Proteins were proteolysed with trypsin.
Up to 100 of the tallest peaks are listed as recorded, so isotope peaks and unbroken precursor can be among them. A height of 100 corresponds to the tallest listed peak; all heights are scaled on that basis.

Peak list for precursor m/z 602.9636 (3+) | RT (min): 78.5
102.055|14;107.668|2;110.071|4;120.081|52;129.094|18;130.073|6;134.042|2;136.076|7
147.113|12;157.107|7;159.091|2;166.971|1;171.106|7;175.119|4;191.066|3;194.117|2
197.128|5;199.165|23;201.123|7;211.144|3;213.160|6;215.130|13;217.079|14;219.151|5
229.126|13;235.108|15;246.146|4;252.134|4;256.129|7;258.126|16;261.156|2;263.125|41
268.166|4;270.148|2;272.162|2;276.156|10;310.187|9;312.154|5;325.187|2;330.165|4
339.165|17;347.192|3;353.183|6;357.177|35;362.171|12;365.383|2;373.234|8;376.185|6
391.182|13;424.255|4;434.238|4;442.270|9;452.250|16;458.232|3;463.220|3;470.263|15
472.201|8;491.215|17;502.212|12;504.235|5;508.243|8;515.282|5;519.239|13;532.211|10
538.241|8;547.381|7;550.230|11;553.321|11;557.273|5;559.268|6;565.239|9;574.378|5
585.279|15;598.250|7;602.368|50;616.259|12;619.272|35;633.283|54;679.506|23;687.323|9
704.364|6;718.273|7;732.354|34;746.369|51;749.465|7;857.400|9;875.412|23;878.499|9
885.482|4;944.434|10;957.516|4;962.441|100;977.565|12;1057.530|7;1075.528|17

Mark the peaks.
147.113 y1+
276.156 y2+
391.182 y3+
519.239 y4+
633.283 y5+
746.369 y6+
875.412 y7+
962.441 y8+
1075.528 y9+
362.171 b3+
491.215 b4+
619.272 b5+
732.354 b6+
502.212 y4-NH3+
616.259 y5-NH3+
857.400 y7-H2O+
944.434 y8-H2O+
235.108 a2+
463.220 a4+
704.364 a6+
201.123 int. LS
312.154 int. LSE-H2O
330.165 int. LSE
339.165 int. VEQ-H2O
357.177 int. VEQ
442.270 int. QLLS
470.263 int. VEQL
472.201 int. DVEQ
102.055 immonium E
120.081 immonium F

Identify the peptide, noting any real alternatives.
FDVEQLLSELNQDEK (confidence 99%)

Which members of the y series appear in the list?
y1, y2, y3, y4, y5, y6, y7, y8 and y9.

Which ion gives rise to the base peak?
The ion y8+ accounts for m/z 962.441: the last 8 residues (SELNQDEK), charge 1+.